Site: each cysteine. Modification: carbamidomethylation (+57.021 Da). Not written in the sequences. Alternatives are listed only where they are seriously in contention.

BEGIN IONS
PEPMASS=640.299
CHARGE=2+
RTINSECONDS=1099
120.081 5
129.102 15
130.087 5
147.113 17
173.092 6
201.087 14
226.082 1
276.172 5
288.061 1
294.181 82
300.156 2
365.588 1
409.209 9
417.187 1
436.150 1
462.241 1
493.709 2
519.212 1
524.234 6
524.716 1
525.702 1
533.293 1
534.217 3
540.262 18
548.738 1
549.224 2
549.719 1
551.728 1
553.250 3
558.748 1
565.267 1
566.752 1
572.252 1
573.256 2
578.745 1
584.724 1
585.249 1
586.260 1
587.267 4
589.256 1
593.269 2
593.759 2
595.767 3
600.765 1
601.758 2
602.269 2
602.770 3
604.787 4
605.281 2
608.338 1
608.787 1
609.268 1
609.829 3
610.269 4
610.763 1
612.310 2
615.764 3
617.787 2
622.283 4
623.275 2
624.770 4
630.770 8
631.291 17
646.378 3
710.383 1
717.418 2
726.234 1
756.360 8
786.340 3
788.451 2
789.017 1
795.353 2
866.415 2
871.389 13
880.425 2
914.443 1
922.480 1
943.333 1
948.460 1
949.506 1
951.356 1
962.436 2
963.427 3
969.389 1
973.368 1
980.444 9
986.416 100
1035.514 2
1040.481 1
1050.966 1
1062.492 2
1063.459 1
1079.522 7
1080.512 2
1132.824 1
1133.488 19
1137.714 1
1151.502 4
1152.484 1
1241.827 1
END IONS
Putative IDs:
* AEVNARDDDFK (confidence 99%)
Monoisotopic mass: 1278.5840 Da; Bond coverage: 9 of 10; Neutral mass: 1278.583 Da; Order taken from the database: R6-D7
Fragment ions: 147.11: y1, 294.18: y2, 409.21: y3, 524.23: y4, 795.35: y6, 866.42: y7, 980.44: y8, 1079.52: y9, 540.26: y9++, 604.79: y10++, 201.09: b2, 300.16: b3, 756.36: b7, 871.39: b8, 986.42: b9, 493.71: b9++, 1133.49: b10, 129.10: y1-H2O, 130.09: y1-NH3, 276.17: y2-H2O, 962.44: y8-H2O, 963.43: y8-NH3, 1062.49: y9-NH3, 595.77: y10-H2O++, 969.39: b9-NH3, 173.09: a2, 631.29: p-H2O++, 120.08: imm F

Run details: The sample: run type: standard. The fragments were produced by HCD. The peptides are synthetic standards.